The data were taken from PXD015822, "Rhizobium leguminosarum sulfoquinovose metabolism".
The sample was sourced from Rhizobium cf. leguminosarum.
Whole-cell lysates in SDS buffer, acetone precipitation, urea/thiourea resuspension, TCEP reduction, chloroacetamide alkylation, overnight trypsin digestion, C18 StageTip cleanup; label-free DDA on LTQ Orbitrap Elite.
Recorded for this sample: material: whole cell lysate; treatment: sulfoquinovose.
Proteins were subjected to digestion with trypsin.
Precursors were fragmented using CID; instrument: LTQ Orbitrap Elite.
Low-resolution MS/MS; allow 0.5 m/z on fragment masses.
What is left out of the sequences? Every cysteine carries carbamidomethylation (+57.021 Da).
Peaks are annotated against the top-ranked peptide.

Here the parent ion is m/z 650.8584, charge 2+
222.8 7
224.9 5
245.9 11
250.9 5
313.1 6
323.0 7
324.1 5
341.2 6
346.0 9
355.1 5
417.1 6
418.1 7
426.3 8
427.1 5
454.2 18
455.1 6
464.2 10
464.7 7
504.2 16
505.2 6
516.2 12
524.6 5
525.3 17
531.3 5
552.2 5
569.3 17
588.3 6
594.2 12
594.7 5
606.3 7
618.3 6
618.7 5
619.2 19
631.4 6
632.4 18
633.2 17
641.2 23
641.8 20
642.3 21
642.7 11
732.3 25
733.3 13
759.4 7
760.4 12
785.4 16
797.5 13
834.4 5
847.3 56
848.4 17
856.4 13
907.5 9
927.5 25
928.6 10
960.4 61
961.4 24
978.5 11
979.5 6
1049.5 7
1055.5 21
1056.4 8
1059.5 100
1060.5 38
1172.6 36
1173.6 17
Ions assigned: 504.2 [y4]; 619.2 [y5]; 732.3 [y6]; 847.3 [y7]; 960.4 [y8]; 1059.5 [y9]; 1172.6 [y10]; 341.2 [b3]; 454.2 [b4]; 569.3 [b5]; 797.5 [b7]; 1055.5 [b9]; 426.3 [a4]; 641.8 [parent-H2O²⁺]; 455.1 [b4+i]; 505.2 [y4+i]; 733.3 [y6+i]; 848.4 [y7+i]; 961.4 [y8+i]; 1056.4 [b9+i]; 1060.5 [y9+i]; 1173.6 [y10+i]
Candidate: KIVIDLDEEAR, confident
Measured neutral mass: 1299.702 Da
Order taken from the database: A10-R11